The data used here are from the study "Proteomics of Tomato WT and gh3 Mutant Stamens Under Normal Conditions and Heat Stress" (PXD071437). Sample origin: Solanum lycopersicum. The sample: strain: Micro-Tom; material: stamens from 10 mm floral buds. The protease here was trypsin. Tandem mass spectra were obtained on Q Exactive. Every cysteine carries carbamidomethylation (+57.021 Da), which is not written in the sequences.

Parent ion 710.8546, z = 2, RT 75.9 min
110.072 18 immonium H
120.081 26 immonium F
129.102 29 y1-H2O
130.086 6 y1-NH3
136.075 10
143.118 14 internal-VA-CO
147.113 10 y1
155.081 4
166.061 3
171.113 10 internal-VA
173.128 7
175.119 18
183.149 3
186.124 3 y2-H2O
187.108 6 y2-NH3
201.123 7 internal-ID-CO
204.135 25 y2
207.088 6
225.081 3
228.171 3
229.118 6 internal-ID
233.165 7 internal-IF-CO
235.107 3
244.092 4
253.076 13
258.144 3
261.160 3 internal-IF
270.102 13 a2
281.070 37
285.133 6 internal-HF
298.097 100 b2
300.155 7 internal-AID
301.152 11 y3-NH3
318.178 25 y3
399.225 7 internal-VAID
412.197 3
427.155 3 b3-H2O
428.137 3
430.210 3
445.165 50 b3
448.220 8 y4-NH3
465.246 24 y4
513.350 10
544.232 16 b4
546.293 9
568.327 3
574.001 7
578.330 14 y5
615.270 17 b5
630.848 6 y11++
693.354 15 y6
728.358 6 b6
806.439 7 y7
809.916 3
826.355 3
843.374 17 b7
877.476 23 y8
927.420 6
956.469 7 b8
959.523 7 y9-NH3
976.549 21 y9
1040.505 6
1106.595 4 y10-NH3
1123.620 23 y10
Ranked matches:
- CHFVAIDIFNGK [0.99]
Mods: only the fixed ones | Molecular formula: C65H97N17O17S | Precursor mass error: -1.6 ppm | Matched intensity: 78% | Backbone bonds with an ion: 11 of 11 | From protein: Eukaryotic translation initiation factor 5A-2 (Q9AXQ5) | Protein positions: 58-69 | Taxon: Solanum lycopersicum | Stretches of unproven order: none